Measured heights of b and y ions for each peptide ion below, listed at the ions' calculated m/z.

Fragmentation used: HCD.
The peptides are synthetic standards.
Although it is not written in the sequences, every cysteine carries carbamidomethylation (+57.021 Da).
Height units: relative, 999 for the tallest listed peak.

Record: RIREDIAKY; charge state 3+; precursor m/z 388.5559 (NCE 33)
182.081 ... 230 y1,
213.650 ... 10 b3^2+,
278.172 ... 20 b4^2+,
310.176 ... 20 y2,
335.685 ... 999 b5^2+,
392.227 ... 180 b6^2+,
427.746 ... 230 b7^2+,
491.793 ... 300 b8^2+,
670.363 ... 10 b5

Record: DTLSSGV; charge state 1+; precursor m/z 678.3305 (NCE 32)
175.108 ... 559 y2,
217.082 ... 999 b2,
262.140 ... 254 y3,
330.166 ... 390 b3,
349.172 ... 457 y4,
417.198 ... 440 b4

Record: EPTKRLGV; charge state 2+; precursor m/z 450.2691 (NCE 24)
118.086 ... 30 y1,
175.108 ... 90 y2,
227.103 ... 40 b2,
286.698 ... 20 y5^2+,
288.192 ... 50 y3,
337.221 ... 260 y6^2+,
363.219 ... 20 b6^2+,
385.748 ... 979 y7^2+,
391.730 ... 999 b7^2+,
444.293 ... 300 y4,
572.388 ... 130 y5,
612.346 ... 20 b5,
673.436 ... 260 y6,
770.488 ... 20 y7,
782.452 ... 80 b7